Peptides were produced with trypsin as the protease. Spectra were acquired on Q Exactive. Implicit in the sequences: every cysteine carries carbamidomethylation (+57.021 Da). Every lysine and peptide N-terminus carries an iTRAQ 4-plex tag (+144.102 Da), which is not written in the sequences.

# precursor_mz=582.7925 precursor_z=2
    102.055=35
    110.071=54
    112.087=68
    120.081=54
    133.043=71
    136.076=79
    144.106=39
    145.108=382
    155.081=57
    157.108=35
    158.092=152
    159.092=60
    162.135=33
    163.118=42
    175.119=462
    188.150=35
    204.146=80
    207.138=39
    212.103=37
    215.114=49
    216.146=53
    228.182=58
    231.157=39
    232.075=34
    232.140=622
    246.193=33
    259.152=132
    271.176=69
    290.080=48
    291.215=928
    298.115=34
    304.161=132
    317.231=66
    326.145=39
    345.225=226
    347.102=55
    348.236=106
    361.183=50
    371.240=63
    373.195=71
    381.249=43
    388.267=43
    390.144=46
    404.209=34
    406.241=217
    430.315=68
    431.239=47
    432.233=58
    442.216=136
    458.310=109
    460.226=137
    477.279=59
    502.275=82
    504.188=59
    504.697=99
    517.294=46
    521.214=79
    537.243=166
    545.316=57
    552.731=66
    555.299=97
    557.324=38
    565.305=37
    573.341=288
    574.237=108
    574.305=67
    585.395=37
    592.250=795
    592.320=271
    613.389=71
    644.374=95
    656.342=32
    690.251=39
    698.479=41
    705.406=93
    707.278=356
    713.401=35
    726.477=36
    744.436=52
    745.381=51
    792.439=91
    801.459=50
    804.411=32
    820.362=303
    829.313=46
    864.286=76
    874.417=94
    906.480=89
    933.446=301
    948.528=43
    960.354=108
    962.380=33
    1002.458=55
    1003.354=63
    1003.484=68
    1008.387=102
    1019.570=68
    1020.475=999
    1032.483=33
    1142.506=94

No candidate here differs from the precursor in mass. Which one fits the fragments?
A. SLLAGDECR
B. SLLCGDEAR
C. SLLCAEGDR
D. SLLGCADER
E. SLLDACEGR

E. b and y ions with a match: 7 for A, 7 for B, 7 for C, 8 for D and 13 for E.

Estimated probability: 99%
Marked peaks:
102.055: imm E
112.087: imm R-NH3
133.043: imm C(cam)
145.108: intact tag
157.108: y1-H2O
158.092: y1-NH3
175.119: y1
204.146: a1
215.114: y2-NH3
232.140: b1
317.231: a2
345.225: b2
347.102: internal DAC
361.183: y3
430.315: a3
458.310: b3
504.188: y4-NH3
521.214: y4
573.341: b4
574.237: y5-H2O
592.250: y5
644.374: b5
690.251: y6-NH3
707.278: y6
804.411: b6
820.362: y7
933.446: b7